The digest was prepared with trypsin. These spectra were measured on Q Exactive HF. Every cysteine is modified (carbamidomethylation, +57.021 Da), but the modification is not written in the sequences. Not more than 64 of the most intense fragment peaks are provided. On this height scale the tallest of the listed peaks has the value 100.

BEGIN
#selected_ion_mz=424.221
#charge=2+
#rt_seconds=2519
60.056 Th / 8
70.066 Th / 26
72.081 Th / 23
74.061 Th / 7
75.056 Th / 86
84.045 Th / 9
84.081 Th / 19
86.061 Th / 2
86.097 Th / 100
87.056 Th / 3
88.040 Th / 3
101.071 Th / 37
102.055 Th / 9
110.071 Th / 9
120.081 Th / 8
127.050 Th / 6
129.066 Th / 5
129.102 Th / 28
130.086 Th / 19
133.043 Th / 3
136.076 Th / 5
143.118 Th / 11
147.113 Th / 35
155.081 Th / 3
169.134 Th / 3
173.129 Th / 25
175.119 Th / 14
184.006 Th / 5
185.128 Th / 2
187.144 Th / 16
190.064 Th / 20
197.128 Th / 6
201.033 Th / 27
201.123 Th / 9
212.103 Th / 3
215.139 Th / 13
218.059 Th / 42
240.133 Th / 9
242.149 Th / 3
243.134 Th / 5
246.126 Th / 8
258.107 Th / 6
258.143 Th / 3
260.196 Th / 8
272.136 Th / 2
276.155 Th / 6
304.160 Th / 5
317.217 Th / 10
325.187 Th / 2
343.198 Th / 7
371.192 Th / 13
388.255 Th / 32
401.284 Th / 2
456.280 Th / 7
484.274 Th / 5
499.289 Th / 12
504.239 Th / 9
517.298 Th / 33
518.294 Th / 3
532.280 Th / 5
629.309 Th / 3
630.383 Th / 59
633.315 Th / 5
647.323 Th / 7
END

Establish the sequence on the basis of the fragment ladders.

Converting the precursor at m/z 424.221 (2+) to neutral mass gives 846.427 Da.

y series from the C-terminal end, starting value H2O + H+ (19.018):
y1 147.113: +128.095 = K
y2 260.196: +113.083 = L/I
y3 317.217: +57.021 = G
y4 388.255: +71.038 = A
y5 517.298: +129.043 = E
y6 630.383: +113.085 = L/I
MH+ exceeds the last y ion by 217.05, corresponding to possibly C(+57.02) + G

Together the steps give [217.05 Da]LEAGLK, with each open stretch written as its mass. Leu and Ile weigh the same, so both are written L.

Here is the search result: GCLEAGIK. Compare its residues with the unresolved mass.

Gap 217.05 -> GC(+57.02) (217.052)
The peptide's calculated mass is 846.427 Da.

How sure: high
What each peak is:
* 84.045 = E-H2O immonium
* 84.081 = K-NH3 immonium
* 86.097 = L/I immonium
* 101.071 = internal AG-CO
* 102.055 = E immonium
* 129.066 = internal AG
* 129.102 = y1-H2O
* 130.086 = y1-NH3
* 133.043 = C(cam) immonium
* 147.113 = y1
* 190.064 = a2
* 215.139 = internal LE-CO
* 218.059 = b2
* 242.149 = internal AGI
* 243.134 = internal LE
* 258.107 = internal EAG
* 260.196 = y2
* 317.217 = y3
* 371.192 = internal LEAG
* 388.255 = y4
* 499.289 = y5-H2O
* 517.298 = y5
* 630.383 = y6